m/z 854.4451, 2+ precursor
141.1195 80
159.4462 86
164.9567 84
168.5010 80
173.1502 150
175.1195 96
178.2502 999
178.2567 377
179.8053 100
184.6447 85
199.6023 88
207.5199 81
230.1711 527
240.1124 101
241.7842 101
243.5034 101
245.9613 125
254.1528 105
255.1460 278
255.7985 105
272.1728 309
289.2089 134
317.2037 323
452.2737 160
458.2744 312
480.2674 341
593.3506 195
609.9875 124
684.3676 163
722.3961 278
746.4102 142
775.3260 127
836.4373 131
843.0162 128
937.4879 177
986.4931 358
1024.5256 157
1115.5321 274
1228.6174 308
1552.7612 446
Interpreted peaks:
175.1195 → y(1)+ +R
272.1728 → y(2)+ +P
458.2744 → y(4)+ +SV
684.3676 → y(6)+ +PE
986.4931 → y(10)+
1115.5321 → y(11)+ +E
1228.6174 → y(12)+ +L
317.2037 → b(1)+ +(+229.16)-S
480.2674 → b(2)+ +Y
593.3506 → b(3)+ +L
722.3961 → b(4)+ +E
836.4373 → b(6)+ +GG
937.4879 → b(7)+ +T
1024.5256 → b(8)+ +S
255.1460 → y(2)-NH3+
289.2089 → a(1)+
452.2737 → a(2)+
230.1711 → tag ion
Top candidate: (+229.16)-SYLEGGTSPESVPR
Match probability: 99%
Modifications: a TMT 6/10/11-plex tag on the N-terminus; Elemental formula: C71[13C]4H119N18[15N]O26; Monoisotopic mass: 1706.8678 Da; Mass error: +4.6 ppm; Cleavages seen: 10 of 13; Taxon: Desulfitobacterium hafniense; Neutral mass: 1706.876 Da; Stretches of unproven order: P9-E10, S11-V12

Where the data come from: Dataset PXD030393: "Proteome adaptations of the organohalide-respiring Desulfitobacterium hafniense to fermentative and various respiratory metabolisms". Sample from Desulfitobacterium hafniense DCB-2. Conditions of this sample: strain: DCB-2; material: cells; extract: OFF-Gel peptide fraction; fraction: 02. Protease used: trypsin. Data were collected with HCD fragmentation on Orbitrap Fusion Lumos.